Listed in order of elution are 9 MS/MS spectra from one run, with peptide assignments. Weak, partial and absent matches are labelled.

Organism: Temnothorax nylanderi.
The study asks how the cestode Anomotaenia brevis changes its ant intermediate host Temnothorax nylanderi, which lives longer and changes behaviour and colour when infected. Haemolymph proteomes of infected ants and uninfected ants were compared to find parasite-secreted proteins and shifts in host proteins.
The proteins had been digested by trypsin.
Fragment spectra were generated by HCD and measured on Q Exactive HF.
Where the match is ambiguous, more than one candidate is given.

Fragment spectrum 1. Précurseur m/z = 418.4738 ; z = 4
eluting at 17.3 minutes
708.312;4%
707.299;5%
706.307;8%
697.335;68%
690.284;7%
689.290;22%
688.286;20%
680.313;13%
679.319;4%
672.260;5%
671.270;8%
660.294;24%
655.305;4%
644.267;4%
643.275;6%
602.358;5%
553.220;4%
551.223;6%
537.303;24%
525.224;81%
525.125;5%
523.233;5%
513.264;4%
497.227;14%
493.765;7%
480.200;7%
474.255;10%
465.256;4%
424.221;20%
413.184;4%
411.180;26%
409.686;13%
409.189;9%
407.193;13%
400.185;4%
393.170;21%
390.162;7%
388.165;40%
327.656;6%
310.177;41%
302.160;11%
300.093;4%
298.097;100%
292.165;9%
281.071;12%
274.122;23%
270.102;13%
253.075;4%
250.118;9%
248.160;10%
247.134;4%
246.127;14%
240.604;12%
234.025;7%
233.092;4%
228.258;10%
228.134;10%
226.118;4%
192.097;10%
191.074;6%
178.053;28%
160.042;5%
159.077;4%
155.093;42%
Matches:
1. ADKPTATGGGNVKPETK (confidence 0.90)
Interpreted peaks: 159.077 [a2] | 248.160 [y2] | 465.256 [y9++] | 474.255 [y4] | 493.765 [y10++] | 513.264 [b5]

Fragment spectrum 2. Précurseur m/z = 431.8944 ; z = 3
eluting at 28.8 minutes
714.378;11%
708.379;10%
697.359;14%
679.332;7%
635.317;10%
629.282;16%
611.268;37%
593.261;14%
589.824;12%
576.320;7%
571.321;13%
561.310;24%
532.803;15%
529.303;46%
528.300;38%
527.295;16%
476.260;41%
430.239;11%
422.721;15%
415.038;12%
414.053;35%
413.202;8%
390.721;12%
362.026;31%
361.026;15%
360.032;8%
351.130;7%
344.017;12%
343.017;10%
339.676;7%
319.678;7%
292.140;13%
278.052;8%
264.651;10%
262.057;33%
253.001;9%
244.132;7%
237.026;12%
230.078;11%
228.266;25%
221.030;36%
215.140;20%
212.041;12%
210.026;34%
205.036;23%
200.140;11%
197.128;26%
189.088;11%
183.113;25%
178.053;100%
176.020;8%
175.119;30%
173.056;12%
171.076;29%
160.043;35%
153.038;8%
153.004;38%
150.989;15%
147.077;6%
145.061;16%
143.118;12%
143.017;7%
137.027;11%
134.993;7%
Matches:
1. DGGISRPDAIHR (confidence 0.90)
Interpreted peaks: 145.061 [a2] | 173.056 [b2] | 175.119 [y1] | 230.078 [b3] | 476.260 [y8++] | 532.803 [y9++] | 561.310 [y10++] | 589.824 [y11++] | 708.379 [y6]

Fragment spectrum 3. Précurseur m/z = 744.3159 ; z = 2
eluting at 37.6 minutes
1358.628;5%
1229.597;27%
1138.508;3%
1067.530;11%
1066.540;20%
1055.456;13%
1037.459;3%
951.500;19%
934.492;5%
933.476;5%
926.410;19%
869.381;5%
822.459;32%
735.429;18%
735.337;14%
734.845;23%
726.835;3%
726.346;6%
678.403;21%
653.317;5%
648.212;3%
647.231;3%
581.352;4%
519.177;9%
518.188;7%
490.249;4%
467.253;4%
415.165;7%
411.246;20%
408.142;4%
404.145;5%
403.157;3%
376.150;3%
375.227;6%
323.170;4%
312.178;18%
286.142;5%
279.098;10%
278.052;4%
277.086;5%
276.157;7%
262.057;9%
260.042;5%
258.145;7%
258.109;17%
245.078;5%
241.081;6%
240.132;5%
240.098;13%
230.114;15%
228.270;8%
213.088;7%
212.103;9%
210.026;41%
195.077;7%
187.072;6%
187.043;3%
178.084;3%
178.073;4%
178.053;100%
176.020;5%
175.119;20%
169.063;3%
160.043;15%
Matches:
1. EGVM(ox)EGSEYDVEK (confidence 0.90)
Interpreted peaks: 169.063 [b2-H2O] | 187.072 [b2] | 258.145 [a3] | 276.157 [y2] | 286.142 [b3] | 375.227 [y3] | 415.165 [b4-H2O] | 490.249 [y4] | 653.317 [y5] | 869.381 [y7] | 926.410 [y8] | 1037.459 [y9-H2O] | 1055.456 [y9]
Another precursor seems to contribute: QEYDESGPGIVHR (2+), giving 175.119 [y1] | 258.109 [b2] | 312.178 [y2] | 411.246 [y3] | 581.352 [y5] | 678.403 [y6] | 735.429 [y7] | 822.459 [y8] | 951.500 [y9] | 1229.597 [y11]

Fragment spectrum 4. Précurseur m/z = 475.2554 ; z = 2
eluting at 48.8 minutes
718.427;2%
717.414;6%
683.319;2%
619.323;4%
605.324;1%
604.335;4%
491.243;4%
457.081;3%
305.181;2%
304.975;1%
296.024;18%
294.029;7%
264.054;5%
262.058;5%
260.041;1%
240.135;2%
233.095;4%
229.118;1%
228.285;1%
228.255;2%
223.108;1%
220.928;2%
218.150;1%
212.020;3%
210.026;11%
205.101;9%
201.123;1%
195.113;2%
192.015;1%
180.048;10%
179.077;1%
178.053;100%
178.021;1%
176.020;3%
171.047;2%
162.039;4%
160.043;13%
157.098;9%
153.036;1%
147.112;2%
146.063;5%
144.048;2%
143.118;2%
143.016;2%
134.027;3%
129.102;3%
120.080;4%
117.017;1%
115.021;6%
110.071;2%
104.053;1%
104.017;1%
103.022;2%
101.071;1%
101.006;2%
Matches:
1. TMLLGESAK (confidence 0.90)
Interpreted peaks: 104.053 [imm. M] | 129.102 [y1-H2O] | 147.112 [y1] | 201.123 [y2-NH3] | 205.101 [a2] | 218.150 [y2] | 233.095 [b2] | 305.181 [y3] | 491.243 [y5] | 604.335 [y6] | 717.414 [y7]

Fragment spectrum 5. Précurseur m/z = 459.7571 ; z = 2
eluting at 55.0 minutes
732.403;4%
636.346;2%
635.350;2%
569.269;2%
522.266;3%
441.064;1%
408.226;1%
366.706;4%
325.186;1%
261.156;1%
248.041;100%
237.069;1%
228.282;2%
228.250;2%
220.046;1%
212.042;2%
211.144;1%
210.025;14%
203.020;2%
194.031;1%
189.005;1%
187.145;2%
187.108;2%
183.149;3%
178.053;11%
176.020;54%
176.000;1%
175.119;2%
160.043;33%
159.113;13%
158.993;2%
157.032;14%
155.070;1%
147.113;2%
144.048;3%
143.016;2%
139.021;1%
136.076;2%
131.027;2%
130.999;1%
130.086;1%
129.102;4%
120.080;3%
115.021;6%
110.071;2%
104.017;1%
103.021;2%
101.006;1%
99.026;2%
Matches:
1. SVPLNFNK (confidence 0.90)
Interpreted peaks: 120.080 [imm. F] | 129.102 [y1-H2O] | 130.086 [y1-NH3] | 147.113 [y1] | 159.113 [a2] | 187.108 [b2] | 261.156 [y2] | 366.706 [y6++] | 408.226 [y3] | 522.266 [y4] | 635.350 [y5] | 732.403 [y6]

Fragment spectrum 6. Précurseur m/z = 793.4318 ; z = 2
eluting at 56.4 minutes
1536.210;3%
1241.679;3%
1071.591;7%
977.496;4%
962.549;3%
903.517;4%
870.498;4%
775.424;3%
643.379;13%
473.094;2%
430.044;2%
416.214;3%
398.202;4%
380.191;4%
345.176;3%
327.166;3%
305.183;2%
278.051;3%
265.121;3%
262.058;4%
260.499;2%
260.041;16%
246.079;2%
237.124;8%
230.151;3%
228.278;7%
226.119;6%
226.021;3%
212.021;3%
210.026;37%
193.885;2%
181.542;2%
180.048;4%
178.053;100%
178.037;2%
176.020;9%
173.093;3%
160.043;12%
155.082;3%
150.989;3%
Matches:
1. ATATAVSNGGIPVAATGK (confidence 0.90)
Interpreted peaks: 155.082 [b2-H2O] | 173.093 [b2] | 226.119 [b3-H2O] | 305.183 [y3] | 327.166 [b4-H2O] | 345.176 [b4] | 398.202 [b5-H2O] | 416.214 [b5] | 643.379 [y7] | 870.498 [y10] | 1071.591 [y12] | 1241.679 [y14]

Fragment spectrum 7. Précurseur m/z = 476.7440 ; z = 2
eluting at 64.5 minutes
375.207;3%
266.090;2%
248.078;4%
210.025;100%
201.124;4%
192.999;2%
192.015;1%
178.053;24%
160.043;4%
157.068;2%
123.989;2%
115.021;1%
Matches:
1. DLSYVPMK (confidence 0.60)
Interpreted peaks: 201.124 [a2] | 375.207 [y3]

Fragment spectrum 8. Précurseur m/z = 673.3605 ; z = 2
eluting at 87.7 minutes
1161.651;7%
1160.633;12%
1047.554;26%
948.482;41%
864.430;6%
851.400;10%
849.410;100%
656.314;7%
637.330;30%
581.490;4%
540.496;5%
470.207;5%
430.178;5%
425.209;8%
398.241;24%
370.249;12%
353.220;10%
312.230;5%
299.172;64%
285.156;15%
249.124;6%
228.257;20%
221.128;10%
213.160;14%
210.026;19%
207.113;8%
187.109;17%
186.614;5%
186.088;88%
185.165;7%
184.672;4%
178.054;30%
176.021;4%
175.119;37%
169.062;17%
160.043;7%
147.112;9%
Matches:
1. GQLVVPDSFIDR (confidence 0.99)
Interpreted peaks: 169.062 [b2-NH3] | 175.119 [y1] | 185.165 [int LV-CO] | 186.088 [b2] | 213.160 [int LV] | 299.172 [b3] | 312.230 [int LVV] | 398.241 [b4] | 425.209 [y7++] | 637.330 [y5] | 849.410 [y7] | 948.482 [y8] | 1047.554 [y9] | 1160.633 [y10]

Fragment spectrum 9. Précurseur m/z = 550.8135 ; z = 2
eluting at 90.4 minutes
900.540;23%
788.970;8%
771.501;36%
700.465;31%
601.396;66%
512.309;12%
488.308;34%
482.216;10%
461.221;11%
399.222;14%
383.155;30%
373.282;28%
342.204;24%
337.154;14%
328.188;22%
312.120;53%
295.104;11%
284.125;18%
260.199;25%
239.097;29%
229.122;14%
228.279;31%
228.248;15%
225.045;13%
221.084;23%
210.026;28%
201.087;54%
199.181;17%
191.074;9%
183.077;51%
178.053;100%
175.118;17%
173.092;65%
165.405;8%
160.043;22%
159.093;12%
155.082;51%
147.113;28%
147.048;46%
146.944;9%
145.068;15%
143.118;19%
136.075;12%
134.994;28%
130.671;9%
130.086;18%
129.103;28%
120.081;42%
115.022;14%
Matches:
1. EAEAVIDLLK (confidence 0.99)
Interpreted peaks: 129.103 [y1-H2O] | 130.086 [y1-NH3] | 147.113 [y1] | 173.092 [a2] | 183.077 [b2-H2O] | 201.087 [b2] | 260.199 [y2] | 312.120 [b3-H2O] | 328.188 [int VID] | 342.204 [int IDL] | 373.282 [y3] | 383.155 [b4-H2O] | 399.222 [int AVID] | 488.308 [y4] | 601.396 [y5] | 700.465 [y6] | 771.501 [y7] | 900.540 [y8]